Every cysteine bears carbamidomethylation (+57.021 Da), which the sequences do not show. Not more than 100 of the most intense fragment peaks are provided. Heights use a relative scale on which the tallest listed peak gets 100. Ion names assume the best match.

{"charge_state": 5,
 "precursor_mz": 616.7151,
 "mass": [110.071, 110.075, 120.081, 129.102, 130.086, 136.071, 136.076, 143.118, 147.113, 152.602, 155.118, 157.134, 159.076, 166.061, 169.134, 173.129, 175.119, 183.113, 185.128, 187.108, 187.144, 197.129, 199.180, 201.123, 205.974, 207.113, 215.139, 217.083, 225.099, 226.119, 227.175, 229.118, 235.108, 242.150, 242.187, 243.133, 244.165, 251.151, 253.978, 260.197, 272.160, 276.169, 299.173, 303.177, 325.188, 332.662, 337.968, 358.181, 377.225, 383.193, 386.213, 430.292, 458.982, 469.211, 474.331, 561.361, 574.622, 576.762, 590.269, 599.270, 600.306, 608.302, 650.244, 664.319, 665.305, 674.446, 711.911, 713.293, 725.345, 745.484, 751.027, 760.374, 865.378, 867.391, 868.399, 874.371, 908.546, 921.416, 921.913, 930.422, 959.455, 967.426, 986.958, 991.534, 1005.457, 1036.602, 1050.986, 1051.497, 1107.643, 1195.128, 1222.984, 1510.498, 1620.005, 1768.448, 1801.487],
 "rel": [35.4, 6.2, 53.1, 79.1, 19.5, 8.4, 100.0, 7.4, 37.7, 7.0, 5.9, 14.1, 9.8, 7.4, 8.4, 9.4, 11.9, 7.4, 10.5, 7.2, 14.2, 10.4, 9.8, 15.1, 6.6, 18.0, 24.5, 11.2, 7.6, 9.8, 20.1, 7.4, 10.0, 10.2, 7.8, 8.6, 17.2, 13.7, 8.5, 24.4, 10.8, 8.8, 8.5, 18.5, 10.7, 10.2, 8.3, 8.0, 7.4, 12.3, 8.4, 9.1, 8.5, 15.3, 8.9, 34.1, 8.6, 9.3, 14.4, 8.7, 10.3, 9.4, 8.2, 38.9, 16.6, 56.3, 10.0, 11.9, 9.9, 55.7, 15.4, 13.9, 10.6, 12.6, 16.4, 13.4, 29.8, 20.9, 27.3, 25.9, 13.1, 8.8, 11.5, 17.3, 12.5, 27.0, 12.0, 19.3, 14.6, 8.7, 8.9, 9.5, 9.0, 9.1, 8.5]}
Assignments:
imm H 110.071
y_1-H2O 129.102
y_1-NH3 130.086
imm Y 136.076
y_1 147.113
internal LA-CO 157.134
internal SL-CO 173.129
internal SL-H2O 183.113
internal LA 185.128
y_3++ 187.144
internal TL-H2O 197.129
internal LL-CO 199.180
internal SL 201.123
internal AY-CO 207.113
internal TL 215.139
internal DT 217.083
internal LL 227.175
internal LD 229.118
internal AY 235.108
internal LAG 242.150
y_2-H2O 242.187
b_2 251.151
y_2 260.197
internal AIS 272.160
b_6++ 332.662
y_4 474.331
y_5 561.361
b_5-NH3 590.269
b_6 664.319
y_6 674.446
y_7 745.484
b_7-NH3 760.374
y_8 908.546
b_17-H2O++ 921.416
b_17-NH3++ 921.913
b_17++ 930.422
b_18++ 986.958
y_10 1036.602
b_20++ 1050.986
b_20++ isotope 1051.497
y_11 1107.643
Match: IHQNNGLDTENNHN[+0.9840]GSLLAGAYAISTLIK
Confidence: about even
Next best: IHQNNGLDTEN[+0.9840]NHNGSLLAGAYAISTLIK - less likely; IHQNNGLDTENN[+0.9840]HNGSLLAGAYAISTLIK - less likely; IHQNN[+0.9840]GLDTENNHNGSLLAGAYAISTLIK - less likely
Positional isomers that this scan does not fully resolve.
Neutral mass: 3078.539 Da

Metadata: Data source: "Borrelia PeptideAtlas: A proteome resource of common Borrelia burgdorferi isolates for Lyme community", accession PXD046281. The sample was sourced from Borreliella burgdorferi. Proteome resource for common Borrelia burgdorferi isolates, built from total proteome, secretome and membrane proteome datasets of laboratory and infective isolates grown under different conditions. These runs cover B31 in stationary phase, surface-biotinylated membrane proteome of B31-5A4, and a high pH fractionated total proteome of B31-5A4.